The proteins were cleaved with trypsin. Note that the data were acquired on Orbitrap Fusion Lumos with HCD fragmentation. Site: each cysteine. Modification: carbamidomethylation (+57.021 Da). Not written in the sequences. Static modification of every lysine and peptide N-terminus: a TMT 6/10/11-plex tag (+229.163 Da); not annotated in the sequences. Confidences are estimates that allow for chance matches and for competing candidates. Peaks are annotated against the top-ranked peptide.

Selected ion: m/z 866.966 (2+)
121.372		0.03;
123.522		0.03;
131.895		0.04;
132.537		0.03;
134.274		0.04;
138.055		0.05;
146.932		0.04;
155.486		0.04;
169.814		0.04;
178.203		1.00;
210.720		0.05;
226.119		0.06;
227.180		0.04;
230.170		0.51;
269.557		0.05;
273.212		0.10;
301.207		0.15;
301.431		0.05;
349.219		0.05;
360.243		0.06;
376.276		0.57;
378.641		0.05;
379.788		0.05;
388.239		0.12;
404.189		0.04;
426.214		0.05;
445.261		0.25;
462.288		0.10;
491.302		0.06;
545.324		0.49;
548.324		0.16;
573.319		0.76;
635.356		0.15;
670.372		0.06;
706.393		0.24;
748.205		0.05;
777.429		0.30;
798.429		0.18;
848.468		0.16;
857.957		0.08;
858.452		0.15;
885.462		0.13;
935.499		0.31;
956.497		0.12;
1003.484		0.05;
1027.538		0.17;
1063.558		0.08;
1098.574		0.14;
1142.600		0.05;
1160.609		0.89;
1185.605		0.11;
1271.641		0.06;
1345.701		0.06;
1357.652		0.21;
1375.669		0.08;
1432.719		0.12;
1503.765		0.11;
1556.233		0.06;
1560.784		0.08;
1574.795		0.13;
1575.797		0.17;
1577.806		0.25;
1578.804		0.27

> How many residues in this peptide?
The peptide is 14 residues long.

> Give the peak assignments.
mz,ion
376.276,y1
491.302,y2
548.324,y3
635.356,y4
706.393,y5
777.429,y6
848.468,y7
935.499,y8
1063.558,y9
1160.609,y10
1345.701,y12
1432.719,y13
301.207,b1
388.239,b2
445.261,b3
573.319,b4
670.372,b5
798.429,b6
885.462,b7
956.497,b8
1027.538,b9
1098.574,b10
1185.605,b11
1357.652,b13
1142.600,y10-H2O
1271.641,y11-NH3
273.212,a1
360.243,a2
545.324,a4
857.957,parent-H2O^2
858.452,parent-NH3^2
226.119,QP internal
230.170,cleaved tag

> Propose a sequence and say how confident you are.
* ASGQPQSAAASGDK: high